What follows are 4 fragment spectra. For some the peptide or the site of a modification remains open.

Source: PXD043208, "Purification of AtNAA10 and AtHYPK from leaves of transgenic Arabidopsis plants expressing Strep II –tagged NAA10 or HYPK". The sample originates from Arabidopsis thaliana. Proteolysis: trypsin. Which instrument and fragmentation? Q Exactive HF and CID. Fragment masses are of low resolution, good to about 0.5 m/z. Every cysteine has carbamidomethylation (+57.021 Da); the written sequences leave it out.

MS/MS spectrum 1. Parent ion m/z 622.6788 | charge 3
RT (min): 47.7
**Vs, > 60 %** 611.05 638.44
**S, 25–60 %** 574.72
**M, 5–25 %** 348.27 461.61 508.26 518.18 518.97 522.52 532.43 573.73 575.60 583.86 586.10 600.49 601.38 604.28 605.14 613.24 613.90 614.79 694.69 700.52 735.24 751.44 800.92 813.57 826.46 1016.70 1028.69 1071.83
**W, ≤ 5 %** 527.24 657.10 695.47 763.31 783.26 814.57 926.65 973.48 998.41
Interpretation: QHVIIPN(deam)HILVPEAER - 0.95
Modifications: deamidation on N7
Calculated mass: 1865.0159 Da
Mass error: -0.7 ppm
Marked peaks: y5 at 601.38, y6 at 700.52, y7 at 813.57, y8 at 926.65, y9^2 at 532.43, y11^2 at 638.44, y12^2 at 694.69, y13^2 at 751.44, y14^2 at 800.92, b9^2 at 527.24, b10^2 at 583.86, b3-NH3 at 348.27, b9-H2O^2 at 518.18, y7 isotope at 814.57

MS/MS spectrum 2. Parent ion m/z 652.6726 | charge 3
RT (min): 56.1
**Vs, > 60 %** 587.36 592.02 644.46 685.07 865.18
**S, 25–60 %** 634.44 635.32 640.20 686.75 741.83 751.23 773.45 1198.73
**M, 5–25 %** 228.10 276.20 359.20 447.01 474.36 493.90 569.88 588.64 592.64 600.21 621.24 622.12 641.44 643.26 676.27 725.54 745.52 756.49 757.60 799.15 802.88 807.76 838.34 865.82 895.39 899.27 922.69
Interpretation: IFNVLGEPVDN(deam)LGPVDTR - 0.75
Marked peaks: y2 at 276.20, y5 at 587.36, y11^2 at 592.64, y14^2 at 741.83, b4 at 474.36, b7 at 773.45, b11^2 at 600.21, b7-NH3 at 756.49, a7 at 745.52, b6 or y6 at 644.46

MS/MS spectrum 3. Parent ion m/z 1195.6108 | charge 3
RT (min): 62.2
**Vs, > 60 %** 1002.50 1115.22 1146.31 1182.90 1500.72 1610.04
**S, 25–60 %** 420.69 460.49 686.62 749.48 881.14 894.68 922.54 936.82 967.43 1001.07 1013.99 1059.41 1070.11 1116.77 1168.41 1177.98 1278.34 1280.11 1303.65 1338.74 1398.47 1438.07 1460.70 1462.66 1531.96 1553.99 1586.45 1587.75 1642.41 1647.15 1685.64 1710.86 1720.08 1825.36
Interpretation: EKN(deam)SLKESSASSPELATEESISEFLTQVTTLVK picked at isotope +1 - 0.45
Marked peaks: y4 at 460.49, y9 at 1002.50, y21^2 at 1168.41, b17^2 at 881.14, b27^2 at 1462.66, b18-H2O^2 at 936.82, b29-H2O^2 or y29-H2O^2 at 1553.99

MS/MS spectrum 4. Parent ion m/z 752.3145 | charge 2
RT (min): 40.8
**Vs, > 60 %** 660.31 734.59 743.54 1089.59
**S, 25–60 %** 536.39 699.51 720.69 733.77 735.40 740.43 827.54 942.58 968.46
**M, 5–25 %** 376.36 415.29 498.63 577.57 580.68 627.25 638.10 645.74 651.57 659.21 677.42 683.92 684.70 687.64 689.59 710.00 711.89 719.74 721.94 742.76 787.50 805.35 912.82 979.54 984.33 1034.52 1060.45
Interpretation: ALTEM(ox)N(deam)GAYCSNR - 0.99
Modifications: oxidation on M5 and deamidation on N6
Calculated mass: 1502.6130 Da
Mass error: +1.0 ppm
Marked peaks: y3 at 376.36, y4 at 536.39, y5 at 699.51, y7 at 827.54, y8 at 942.58, y9 at 1089.59, y11^2 at 660.31, b4 at 415.29, b6 at 677.42, b7 at 734.59, b8 at 805.35, b9 at 968.46, b8-H2O at 787.50, precursor-H2O^2 at 743.54, b7 isotope at 735.40